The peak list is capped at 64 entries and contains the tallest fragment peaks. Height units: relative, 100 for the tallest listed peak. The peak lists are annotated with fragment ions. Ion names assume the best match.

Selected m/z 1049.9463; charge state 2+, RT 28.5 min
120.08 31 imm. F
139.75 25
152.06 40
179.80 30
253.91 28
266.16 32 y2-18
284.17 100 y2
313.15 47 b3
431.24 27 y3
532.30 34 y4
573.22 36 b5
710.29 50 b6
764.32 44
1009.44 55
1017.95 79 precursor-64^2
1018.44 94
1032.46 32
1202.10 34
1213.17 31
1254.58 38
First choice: PSQMEHAM[+15.9949]ETMMFTFHK
Match probability: 40%
Alternatives: PSQMEHAMETM[+15.9949]MFTFHK, 30%; PSQMEHAMETMM[+15.9949]FTFHK, 20%
The fragments leave the site open.
Source protein: Protein S100-A10 (S100A10, P60903) | Location: 2-18

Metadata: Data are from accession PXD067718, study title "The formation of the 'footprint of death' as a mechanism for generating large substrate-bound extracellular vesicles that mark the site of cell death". The specimen is from Homo sapiens. Experimental condition: strain: A431; treatment: BH3-mimetic cocktail (ABT-737 plus S63845); dose: 2.5 µM ABT-737, 0.5 µM S63845. Protease: trypsin. Measured on Orbitrap Eclipse (HCD).